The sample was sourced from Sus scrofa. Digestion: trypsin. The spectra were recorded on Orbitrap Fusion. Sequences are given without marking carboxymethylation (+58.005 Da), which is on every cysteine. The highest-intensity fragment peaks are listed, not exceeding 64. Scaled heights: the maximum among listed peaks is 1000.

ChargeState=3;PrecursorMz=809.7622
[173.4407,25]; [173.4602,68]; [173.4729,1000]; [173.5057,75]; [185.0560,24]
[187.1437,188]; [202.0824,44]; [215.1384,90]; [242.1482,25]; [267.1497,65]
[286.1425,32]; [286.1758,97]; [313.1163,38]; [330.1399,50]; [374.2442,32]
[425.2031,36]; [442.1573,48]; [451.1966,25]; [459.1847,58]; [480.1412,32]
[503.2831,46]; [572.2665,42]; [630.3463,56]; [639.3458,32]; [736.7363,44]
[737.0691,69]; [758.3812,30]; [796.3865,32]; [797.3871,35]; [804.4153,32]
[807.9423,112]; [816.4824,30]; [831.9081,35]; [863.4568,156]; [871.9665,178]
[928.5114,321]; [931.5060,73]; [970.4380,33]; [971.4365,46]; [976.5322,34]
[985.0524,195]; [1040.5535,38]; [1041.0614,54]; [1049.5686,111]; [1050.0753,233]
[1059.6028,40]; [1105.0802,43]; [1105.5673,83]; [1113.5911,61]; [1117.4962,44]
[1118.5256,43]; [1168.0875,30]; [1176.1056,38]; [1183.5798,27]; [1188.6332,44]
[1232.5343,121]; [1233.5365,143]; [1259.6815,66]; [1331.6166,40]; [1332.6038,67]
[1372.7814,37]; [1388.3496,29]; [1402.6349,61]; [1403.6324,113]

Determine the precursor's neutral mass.
2426.265 Da, found by subtracting 1.00728 from the m/z and multiplying the difference by 3.

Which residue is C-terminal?
Lysine, written K.

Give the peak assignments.
y3 = 374.2442; y4 = 503.2831; y7 = 816.4824; y8 = 931.5060; y9 = 1059.6028; y10 = 1188.6332; y11 = 1259.6815; y11++ = 630.3463; y12 = 1372.7814; y14++ = 807.9423; y15++ = 871.9665; y16++ = 928.5114; y17++ = 985.0524; y18++ = 1049.5686; y19++ = 1113.5911; b2 = 202.0824; b3 = 330.1399; b4 = 459.1847; b5 = 572.2665; y15-NH3++ = 863.4568; y17-NH3++ = 976.5322; y18-NH3++ = 1041.0614; y19-NH3++ = 1105.0802; b2-NH3 = 185.0560; b3-NH3 = 313.1163; b4-NH3 = 442.1573; b7-NH3 = 796.3865; b14-H2O++ = 797.3871; y18++ 13C = 1050.0753

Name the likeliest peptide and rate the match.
{"SNQELLQNQLAEKDSLIENLK": 0.99}